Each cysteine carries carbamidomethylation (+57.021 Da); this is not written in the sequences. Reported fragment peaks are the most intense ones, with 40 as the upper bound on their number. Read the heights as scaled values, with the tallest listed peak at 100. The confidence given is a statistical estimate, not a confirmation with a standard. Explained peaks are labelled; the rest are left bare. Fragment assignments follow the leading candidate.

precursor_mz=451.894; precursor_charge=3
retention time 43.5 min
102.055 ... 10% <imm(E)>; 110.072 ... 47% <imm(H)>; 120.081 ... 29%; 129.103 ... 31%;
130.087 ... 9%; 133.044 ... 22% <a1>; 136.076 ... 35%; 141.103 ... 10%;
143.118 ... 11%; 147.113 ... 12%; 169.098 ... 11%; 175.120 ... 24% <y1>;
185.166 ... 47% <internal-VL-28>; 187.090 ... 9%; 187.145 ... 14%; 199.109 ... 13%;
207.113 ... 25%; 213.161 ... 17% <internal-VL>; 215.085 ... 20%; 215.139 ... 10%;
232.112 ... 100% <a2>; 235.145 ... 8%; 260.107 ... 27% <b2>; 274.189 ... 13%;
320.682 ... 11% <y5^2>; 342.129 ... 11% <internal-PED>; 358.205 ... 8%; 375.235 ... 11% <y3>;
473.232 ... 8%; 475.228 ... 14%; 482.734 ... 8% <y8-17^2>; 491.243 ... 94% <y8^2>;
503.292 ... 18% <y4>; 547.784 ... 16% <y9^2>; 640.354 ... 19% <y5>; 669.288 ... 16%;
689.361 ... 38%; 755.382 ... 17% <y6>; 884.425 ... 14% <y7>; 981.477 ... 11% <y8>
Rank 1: CVLPEDHQSLR
Posterior probability: 0.99
Other candidates: none in contention
Calculated monoisotopic mass: 1352.6507 Da
Intensity explained: 61%
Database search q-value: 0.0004
From protein: 15-oxoprostaglandin 13-reductase (NEMVEDRAFT_v1g165928, A7S3A7)
Protein's organism: Nematostella vectensis
Measured neutral mass: 1352.660 Da

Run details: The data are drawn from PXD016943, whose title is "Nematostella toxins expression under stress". Origin (species): Nematostella vectensis. Sample details: material: whole polyps (3 females pooled); strain: North Carolina population; treatment: control (20 °C, normal conditions). The enzyme used for digestion was trypsin. Mass spectrometer Q Exactive, fragmentation HCD.